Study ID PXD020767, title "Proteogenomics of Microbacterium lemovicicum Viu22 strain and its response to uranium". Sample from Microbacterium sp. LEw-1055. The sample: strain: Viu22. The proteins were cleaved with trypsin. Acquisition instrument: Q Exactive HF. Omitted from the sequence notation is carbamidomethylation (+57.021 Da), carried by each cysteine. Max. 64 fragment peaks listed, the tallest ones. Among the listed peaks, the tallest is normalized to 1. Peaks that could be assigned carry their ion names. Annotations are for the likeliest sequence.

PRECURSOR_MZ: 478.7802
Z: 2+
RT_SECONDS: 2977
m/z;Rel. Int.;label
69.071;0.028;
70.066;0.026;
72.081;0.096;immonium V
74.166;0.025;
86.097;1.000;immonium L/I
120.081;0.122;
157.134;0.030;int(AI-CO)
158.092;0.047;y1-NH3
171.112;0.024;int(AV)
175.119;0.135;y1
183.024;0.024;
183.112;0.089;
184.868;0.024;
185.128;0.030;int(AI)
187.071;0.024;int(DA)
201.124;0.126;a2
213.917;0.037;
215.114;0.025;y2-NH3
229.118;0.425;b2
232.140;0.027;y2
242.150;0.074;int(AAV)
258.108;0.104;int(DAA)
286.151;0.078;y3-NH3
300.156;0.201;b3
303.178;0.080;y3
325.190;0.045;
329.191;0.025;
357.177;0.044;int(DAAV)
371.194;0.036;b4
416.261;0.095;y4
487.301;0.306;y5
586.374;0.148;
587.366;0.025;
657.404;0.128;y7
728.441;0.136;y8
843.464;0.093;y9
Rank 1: IDAAVAIAGR
Certainty: confident, 99%
Modifications: none
Molecular formula: C41H73N13O13
Precursor mass error: +0.8 ppm
Explained intensity: 85%
Bond coverage: 9 of 9
Measured neutral mass: 955.546 Da